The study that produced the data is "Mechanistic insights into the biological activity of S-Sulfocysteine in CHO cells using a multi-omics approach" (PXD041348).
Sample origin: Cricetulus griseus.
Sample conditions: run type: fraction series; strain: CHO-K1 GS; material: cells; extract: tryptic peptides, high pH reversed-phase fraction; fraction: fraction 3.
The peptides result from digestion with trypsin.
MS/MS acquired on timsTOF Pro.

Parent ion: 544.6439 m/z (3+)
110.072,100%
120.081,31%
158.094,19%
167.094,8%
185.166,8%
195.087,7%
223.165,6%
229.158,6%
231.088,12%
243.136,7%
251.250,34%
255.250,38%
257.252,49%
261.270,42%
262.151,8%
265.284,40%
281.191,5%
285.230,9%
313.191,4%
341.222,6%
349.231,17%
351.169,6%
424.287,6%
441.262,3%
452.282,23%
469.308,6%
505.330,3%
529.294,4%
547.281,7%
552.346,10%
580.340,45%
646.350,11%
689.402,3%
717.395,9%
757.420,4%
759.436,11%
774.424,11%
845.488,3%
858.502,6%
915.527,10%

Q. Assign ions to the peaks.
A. 262.151 y2 +SR | 547.281 y5 +AVD | 646.350 y6 +V | 759.436 y7 +I | 858.502 y8 +V | 915.527 y9 +G | 452.282 b1 +(tmtpro)-F | 580.340 b2 +Q | 717.395 b3 +H | 774.424 b4 +G | 158.094 y1-NH3 | 424.287 a1 | 552.346 a2 | 689.402 a3 | 167.094 int. HG-CO | 195.087 int. HG | 110.072 imm H | 120.081 imm F

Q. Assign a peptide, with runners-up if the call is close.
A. (tmtpro)-FQHGVIVAVDSR (almost certain, 99%)

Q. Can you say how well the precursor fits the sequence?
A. A theoretical m/z of 544.6445 puts the error at -1.0 ppm.